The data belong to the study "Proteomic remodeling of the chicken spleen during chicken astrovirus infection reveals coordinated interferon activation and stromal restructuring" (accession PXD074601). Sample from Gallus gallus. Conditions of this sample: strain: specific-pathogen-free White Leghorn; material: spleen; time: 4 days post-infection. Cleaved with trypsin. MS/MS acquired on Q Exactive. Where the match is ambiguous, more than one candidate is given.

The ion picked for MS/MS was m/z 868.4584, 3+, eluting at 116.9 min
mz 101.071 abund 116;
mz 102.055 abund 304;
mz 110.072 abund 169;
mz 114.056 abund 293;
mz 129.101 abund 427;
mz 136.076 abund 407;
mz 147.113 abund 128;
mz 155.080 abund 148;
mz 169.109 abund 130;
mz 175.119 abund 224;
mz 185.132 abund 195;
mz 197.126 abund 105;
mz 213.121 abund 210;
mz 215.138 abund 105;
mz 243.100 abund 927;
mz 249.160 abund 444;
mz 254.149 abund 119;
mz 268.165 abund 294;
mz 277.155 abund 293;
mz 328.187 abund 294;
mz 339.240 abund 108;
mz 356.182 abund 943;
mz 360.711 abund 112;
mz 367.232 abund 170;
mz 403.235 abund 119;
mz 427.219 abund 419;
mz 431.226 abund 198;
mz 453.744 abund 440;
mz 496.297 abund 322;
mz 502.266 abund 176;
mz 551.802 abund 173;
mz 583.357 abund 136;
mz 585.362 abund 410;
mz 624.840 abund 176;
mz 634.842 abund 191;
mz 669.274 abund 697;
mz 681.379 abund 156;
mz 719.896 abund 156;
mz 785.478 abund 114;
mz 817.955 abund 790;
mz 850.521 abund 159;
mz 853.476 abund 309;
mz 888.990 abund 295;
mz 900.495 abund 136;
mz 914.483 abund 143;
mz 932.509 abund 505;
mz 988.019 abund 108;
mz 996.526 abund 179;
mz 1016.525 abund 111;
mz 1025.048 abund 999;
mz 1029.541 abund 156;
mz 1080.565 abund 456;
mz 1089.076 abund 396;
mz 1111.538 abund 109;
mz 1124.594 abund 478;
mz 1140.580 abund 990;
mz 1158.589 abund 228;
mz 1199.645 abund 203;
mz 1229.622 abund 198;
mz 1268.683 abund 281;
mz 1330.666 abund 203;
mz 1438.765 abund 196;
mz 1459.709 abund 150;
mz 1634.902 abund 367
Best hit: (+42.01)-AELAQGQSAAPVGIKPEGFVDALHR
Match probability: 0.99
Chemical formula: C115H183N33O36
Precursor mass error: +1.2 ppm
Backbone bonds with an ion: 16 of 24
Protein match: Far upstream element binding protein 3 (FUBP3, A0A3Q2TU83)
Residues: 2-26
Organism: Gallus gallus
Precursor neutral mass: 2602.353 Da
Ions assigned:
| m/z | ion |
|---|---|
| 1025.048 | y20 2+ |
| 1140.580 | y10 |
| 356.182 | b3 |
| 243.100 | b2 |
| 817.955 | y15 2+ |
| 932.509 | y18 2+ |
| 1124.594 | y22 2+ |
| 1080.565 | y21-NH3 2+ |
| 427.219 | b4 |
| 1089.076 | y21 2+ |
| 1634.902 | y15 |
| 496.297 | y4 |
| 853.476 | y16 2+ |
| 102.055 | imm(E) |
| 888.990 | y17 2+ |
| 268.165 | internal APV |
| 328.187 | a3 |
| 114.056 | b1 |
| 1268.683 | y11 |
| 175.119 | y1 |
| 1438.765 | y13 |
| 634.842 | y11 2+ |
| 996.526 | y19 2+ |
| 367.232 | internal PVGI |
| 110.072 | imm(H) |
| 719.896 | y13 2+ |
| 914.483 | y8 |
| 254.149 | internal PVG |
| 101.071 | imm(Q) |
| 1016.525 | y20-NH3 2+ |
| 988.019 | b20-H2O 2+ |
| 339.240 | internal IKP |